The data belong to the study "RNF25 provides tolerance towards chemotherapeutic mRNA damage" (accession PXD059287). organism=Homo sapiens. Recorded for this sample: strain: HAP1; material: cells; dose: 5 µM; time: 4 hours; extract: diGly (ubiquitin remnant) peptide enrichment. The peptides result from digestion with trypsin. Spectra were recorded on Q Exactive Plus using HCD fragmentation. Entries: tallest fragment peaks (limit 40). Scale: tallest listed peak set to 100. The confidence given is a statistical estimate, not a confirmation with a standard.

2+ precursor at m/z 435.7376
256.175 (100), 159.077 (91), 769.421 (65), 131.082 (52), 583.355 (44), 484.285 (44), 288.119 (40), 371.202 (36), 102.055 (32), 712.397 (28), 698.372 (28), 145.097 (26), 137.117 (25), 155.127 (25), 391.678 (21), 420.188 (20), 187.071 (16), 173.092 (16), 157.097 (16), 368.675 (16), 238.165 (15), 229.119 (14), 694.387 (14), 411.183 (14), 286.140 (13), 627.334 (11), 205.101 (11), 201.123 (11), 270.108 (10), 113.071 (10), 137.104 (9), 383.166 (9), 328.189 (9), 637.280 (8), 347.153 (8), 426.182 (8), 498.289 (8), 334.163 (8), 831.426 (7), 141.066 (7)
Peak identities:
102.055  imm E
131.082  a2
137.117  y1-H2O
141.066  b2-H2O
155.127  y1
159.077  b2
187.071  int(GE)
201.123  int(EV-CO)
229.119  int(EV)
238.165  y2-H2O
256.175  y2
270.108  b3-H2O
286.140  int(GEV)
288.119  b3
328.189  int(VLD)
371.202  y3
484.285  y4
583.355  y5
694.387  y6-H2O
712.397  y6
769.421  y7
Candidate peptides: {"TGEVLDTK(+8)": 0.99}
Modified residues: a heavy SILAC label on K8 | Formula: C30[13C]6H63N7[15N]2O15 | Intensity explained: 73% | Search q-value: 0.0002 | Species: Homo sapiens | Precursor neutral mass: 869.461 Da | Residues whose order the peaks leave open: none